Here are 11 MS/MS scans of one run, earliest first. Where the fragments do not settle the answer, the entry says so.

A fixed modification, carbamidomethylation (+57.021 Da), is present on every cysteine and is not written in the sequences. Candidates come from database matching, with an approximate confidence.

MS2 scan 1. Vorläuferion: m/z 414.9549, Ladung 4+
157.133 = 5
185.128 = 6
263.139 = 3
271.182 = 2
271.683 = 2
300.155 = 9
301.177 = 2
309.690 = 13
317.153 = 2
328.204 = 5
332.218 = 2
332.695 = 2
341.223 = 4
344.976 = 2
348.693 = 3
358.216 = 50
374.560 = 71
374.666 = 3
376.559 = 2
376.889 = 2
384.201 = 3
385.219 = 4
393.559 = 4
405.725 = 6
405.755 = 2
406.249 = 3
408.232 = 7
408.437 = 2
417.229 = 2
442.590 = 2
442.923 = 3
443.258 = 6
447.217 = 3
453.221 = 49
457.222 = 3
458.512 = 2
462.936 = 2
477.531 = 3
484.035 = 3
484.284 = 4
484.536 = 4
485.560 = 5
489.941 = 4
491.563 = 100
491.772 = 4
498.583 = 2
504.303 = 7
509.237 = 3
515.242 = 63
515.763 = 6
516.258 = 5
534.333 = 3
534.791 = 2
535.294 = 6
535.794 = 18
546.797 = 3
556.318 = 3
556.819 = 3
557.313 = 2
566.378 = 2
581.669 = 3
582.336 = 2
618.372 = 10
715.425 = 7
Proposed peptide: LADIRPNEDHGKEY
Estimated confidence: more likely than not, 80%
Fragment matches: 157.13 [a2], 185.13 [b2], 300.16 [b3], 317.15 [y5^2+], 374.67 [y6^2+], 385.22 [internal-DIR], 453.22 [y11^3+], 491.56 [y12^3+], 515.24 [y13^3+]

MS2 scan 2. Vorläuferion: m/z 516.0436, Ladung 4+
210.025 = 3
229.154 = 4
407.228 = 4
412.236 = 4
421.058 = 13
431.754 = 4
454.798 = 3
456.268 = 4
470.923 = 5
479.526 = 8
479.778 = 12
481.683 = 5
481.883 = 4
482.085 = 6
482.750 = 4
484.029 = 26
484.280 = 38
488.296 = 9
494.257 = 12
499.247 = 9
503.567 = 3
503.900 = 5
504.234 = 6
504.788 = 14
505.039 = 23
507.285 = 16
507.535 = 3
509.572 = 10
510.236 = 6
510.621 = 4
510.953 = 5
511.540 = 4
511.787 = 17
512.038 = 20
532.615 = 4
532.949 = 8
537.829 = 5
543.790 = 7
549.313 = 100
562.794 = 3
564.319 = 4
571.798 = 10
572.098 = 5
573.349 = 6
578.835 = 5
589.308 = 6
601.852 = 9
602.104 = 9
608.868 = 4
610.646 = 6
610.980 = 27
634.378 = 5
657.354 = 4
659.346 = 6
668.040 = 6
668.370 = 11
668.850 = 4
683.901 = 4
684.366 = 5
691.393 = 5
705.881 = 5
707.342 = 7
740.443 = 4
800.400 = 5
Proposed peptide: RRIPGAPNLVAASGGGRQRQ
Estimated confidence: highly likely, 90%
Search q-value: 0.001
Fragment matches: 431.75 [b8^2+], 470.92 [y14^3+], 479.78 [b9-NH3^2+], 488.30 [b9^2+], 494.26 [y10^2+], 511.54 [precursor-H2O^4+], 511.79 [precursor-NH3^4+], 512.04 [precursor-NH3^4+ iso1], 537.83 [b10^2+], 543.79 [y11^2+], 573.35 [b11^2+], 608.87 [b12^2+], 634.38 [b6-NH3], 657.35 [y13^2+], 705.88 [y14^2+]

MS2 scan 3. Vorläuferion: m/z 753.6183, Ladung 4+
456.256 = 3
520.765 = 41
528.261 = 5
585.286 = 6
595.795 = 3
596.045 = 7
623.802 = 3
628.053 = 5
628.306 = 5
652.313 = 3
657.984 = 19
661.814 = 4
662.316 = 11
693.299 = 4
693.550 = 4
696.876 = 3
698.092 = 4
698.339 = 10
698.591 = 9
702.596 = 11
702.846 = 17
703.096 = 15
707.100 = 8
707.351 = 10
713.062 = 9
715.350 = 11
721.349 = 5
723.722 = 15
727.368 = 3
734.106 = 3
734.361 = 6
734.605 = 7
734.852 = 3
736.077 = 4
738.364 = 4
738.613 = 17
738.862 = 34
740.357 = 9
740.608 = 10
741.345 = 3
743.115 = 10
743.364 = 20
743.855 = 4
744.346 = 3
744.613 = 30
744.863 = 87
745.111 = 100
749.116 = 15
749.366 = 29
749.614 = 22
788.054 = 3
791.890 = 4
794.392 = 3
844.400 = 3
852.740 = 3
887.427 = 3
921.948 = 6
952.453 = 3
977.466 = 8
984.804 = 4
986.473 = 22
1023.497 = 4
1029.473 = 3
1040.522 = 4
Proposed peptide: RVAERAAGGGDERQEGGGGRRGAEELANW
Estimated confidence: about even, 60%
Fragment matches: 456.26 [b4], 520.77 [b11^2+], 528.26 [b15^3+], 585.29 [b12^2+], 657.98 [y18^3+], 715.35 [y14^2+], 727.37 [b14^2+], 749.12 [precursor-H2O^4+], 749.37 [precursor-NH3^4+], 749.61 [precursor-NH3^4+ iso1], 791.89 [b15^2+], 852.74 [y25^3+], 921.95 [y17^2+], 952.45 [y28^3+], 977.47 [y18-H2O^2+], 986.47 [y18^2+], 1023.50 [b11-NH3], 1040.52 [b11]

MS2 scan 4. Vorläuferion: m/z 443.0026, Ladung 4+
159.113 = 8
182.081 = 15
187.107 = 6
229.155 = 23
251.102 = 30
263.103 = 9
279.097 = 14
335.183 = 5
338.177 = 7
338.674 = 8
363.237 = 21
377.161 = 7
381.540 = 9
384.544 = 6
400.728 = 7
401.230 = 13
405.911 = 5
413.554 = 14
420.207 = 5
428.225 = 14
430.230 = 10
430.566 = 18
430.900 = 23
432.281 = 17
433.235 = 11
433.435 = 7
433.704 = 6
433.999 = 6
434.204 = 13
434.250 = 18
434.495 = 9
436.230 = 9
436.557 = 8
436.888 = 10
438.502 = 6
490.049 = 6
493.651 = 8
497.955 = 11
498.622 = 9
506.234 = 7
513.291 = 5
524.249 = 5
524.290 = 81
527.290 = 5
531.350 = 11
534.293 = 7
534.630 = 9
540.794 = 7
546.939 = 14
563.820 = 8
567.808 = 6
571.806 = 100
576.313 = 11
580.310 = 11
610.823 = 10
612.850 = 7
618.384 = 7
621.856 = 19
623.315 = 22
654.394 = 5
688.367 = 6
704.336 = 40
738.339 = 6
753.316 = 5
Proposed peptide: RGDVVPKDVNASVATIK
Estimated confidence: highly likely, 90%
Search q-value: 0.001
Fragment matches: 384.54 [b11^3+], 413.55 [b12^3+], 428.23 [b4], 432.28 [y4], 438.50 [precursor-H2O^4+], 527.29 [b5], 531.35 [y5], 540.79 [b10^2+], 576.31 [b11^2+], 610.82 [b12-H2O^2+], 612.85 [y12-H2O^2+], 618.38 [y6], 621.86 [y12^2+]

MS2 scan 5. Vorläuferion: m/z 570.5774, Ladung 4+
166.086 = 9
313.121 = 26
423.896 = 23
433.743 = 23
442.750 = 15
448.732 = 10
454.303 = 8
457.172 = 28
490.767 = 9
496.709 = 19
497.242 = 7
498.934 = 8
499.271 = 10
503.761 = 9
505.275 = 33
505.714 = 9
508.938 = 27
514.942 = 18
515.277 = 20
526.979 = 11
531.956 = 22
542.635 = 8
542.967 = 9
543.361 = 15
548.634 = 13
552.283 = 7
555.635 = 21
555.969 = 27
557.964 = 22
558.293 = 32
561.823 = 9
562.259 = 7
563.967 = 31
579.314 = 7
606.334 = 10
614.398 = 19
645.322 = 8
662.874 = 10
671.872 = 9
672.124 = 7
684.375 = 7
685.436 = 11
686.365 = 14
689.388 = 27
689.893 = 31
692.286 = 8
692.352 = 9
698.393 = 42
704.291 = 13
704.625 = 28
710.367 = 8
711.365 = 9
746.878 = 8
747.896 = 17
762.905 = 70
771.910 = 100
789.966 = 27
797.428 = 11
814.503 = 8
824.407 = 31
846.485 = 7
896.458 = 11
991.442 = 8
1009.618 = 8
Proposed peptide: LKRM[Oxidation]PEGVRADPQVAAAARLL at M+1
Estimated confidence: highly likely, 90%
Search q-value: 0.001
Fragment matches: 423.90 [b11^3+], 498.93 [b13^3+], 499.27 [b13^3+ iso1], 531.96 [b14^3+], 543.36 [y5], 555.64 [b15^3+], 555.97 [b15^3+ iso1], 579.31 [b16^3+], 614.40 [y6], 685.44 [y7], 747.90 [b13^2+], 797.43 [b14^2+], 1009.62 [y10]

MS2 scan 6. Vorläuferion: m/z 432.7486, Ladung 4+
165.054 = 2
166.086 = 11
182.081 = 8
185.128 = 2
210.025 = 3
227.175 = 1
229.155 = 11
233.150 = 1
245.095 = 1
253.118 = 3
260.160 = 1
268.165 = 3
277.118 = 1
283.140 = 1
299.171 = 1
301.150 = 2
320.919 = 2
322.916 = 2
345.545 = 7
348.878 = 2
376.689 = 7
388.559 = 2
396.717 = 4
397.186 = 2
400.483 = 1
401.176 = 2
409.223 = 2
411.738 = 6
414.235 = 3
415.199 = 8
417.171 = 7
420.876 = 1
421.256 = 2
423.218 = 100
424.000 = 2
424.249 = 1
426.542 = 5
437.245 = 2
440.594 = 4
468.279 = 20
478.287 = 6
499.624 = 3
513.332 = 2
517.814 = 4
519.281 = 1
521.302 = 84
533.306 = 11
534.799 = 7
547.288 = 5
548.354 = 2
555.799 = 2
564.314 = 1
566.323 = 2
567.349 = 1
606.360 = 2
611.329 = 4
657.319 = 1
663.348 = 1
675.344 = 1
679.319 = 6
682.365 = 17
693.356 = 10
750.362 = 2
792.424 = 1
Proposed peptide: RQQRPGVLVERLEF at M+1
Estimated confidence: almost certain, 99%
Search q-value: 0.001
Fragment matches: 166.09 [y1], 277.12 [y2-H2O], 345.55 [b9^3+], 388.56 [b10^3+], 396.72 [y6^2+], 411.74 [b7^2+], 440.59 [b11^3+], 468.28 [b8^2+], 478.29 [b12^3+], 517.81 [b9^2+], 521.30 [b13^3+], 547.29 [y4-NH3], 564.31 [y4], 675.34 [y5-H2O], 693.36 [y5], 792.42 [y6]

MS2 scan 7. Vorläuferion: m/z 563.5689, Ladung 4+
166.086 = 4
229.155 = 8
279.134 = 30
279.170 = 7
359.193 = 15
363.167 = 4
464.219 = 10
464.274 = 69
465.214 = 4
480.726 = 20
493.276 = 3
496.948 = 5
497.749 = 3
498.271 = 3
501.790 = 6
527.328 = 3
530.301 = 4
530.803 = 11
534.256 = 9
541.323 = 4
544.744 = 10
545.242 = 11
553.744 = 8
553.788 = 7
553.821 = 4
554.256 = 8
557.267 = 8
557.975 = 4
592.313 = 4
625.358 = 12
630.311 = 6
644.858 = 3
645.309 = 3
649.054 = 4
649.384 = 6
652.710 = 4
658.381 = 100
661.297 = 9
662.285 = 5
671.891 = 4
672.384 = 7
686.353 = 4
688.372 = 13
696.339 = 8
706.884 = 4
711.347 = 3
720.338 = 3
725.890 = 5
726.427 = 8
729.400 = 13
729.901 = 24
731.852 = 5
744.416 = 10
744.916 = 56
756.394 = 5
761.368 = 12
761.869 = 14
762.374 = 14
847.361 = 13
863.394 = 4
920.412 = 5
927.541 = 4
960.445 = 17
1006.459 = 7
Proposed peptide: no reliable match

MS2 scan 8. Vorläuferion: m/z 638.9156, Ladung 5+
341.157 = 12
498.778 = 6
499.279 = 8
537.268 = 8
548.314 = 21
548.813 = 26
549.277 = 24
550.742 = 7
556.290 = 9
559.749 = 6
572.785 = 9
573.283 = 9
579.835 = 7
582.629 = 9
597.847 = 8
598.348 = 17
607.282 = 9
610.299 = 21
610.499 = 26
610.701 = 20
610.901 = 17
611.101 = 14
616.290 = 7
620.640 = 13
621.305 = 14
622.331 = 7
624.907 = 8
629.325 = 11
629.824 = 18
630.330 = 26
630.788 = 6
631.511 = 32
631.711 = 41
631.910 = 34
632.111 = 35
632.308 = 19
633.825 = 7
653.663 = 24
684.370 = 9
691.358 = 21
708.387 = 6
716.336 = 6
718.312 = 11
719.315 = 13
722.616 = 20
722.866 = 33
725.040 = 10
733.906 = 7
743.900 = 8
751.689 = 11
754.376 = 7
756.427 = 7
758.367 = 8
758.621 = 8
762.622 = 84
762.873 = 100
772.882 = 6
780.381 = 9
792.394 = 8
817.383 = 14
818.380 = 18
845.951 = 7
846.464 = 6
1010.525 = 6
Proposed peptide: AACDQLRDSTLVDM[Oxidation]GVRLEDRPDGKAVW at M+1
Estimated confidence: about even, 60%
Fragment matches: 550.74 [b10-H2O^2+], 559.75 [b10^2+], 607.28 [b11-H2O^2+], 610.30 [y26^5+], 610.50 [y26^5+ iso1], 610.70 [y26^5+ iso2], 610.90 [y26^5+ iso3], 616.29 [b11^2+], 620.64 [y16^3+], 653.66 [y17^3+], 691.36 [y18^3+], 725.04 [y19^3+], 792.39 [y21^3+]

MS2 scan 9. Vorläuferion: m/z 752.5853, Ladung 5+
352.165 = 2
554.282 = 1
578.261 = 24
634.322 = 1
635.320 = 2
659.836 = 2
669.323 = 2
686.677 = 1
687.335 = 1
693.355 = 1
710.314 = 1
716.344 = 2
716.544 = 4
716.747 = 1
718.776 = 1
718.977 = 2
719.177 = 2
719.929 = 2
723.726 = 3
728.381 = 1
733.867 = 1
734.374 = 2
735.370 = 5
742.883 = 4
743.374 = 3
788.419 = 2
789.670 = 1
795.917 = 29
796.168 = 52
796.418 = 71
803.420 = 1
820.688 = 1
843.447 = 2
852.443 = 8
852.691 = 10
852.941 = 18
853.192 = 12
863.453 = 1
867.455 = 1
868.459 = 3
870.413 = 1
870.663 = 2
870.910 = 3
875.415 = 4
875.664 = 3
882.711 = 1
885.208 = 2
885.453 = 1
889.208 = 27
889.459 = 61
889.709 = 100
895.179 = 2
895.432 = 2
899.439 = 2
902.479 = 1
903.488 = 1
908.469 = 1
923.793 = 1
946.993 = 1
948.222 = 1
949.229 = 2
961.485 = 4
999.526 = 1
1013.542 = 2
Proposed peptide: YVERSEIVVGSKEVPPKEGEPTGDDAIKGIPEFW at M+1
Estimated confidence: about even, 50%
Fragment matches: 352.17 [y2], 578.26 [y4], 635.32 [b5], 716.34 [y13-NH3^2+], 788.42 [b14^2+], 923.79 [b26^3+], 961.49 [b27^3+]

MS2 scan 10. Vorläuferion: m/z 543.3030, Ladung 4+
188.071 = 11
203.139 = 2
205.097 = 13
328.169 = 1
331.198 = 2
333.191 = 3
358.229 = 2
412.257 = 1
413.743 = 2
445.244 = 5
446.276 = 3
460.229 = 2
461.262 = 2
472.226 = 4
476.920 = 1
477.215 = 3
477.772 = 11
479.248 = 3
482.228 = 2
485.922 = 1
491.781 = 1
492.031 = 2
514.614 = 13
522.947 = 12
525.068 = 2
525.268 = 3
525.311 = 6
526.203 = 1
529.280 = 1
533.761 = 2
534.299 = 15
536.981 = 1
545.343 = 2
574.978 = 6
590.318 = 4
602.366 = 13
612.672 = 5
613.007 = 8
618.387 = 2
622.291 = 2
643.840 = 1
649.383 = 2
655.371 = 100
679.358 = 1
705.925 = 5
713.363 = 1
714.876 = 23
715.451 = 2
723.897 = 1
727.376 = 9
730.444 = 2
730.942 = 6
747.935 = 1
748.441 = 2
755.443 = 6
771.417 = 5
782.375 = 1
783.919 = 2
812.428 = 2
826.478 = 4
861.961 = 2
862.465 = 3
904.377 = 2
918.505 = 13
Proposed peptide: GLKDPARPFPTGSELGVLKW at M+2
Estimated confidence: highly likely, 90%
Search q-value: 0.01
Fragment matches: 205.10 [y1], 333.19 [y2], 358.23 [y6^2+], 413.74 [y7-H2O^2+], 446.28 [y3], 491.78 [b9^2+], 522.95 [b15^3+], 545.34 [y4], 574.98 [b17^3+], 602.37 [y5], 612.67 [b18^3+], 613.01 [b18^3+ iso1], 655.37 [b19^3+], 715.45 [y6], 727.38 [b14^2+], 783.92 [b15^2+], 812.43 [b16^2+], 826.48 [y7-H2O], 861.96 [b17^2+], 862.47 [b17^2+ iso1], 918.51 [b18^2+]

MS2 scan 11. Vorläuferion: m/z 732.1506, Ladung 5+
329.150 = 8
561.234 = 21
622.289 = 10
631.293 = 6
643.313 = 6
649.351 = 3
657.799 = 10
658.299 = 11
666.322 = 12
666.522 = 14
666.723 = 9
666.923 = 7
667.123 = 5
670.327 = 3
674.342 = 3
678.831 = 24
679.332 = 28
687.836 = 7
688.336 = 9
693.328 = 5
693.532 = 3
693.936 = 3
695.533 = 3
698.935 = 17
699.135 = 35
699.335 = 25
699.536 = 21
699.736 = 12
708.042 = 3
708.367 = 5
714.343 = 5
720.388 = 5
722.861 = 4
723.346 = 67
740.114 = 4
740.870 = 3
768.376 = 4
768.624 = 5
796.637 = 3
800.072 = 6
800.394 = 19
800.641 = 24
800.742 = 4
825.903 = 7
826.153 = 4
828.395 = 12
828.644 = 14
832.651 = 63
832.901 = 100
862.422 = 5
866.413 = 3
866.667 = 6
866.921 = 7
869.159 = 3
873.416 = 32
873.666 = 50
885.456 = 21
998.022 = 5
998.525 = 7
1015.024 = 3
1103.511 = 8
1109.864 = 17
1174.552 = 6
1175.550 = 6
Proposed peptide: none found

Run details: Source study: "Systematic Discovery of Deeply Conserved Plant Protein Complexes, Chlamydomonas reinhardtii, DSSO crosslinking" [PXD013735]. The sample comes from Chlamydomonas reinhardtii. Recorded for this sample: run type: fraction series; strain: UTEX 90; material: whole-cell native extract; treatment: DSSO crosslinking (0.5 mM, 1 hour); extract: size exclusion chromatography fraction of native extract; fraction: SEC fraction 14. Proteins were cut into peptides with chymotrypsin. MS2 spectra: CID, acquired on Orbitrap Fusion Lumos.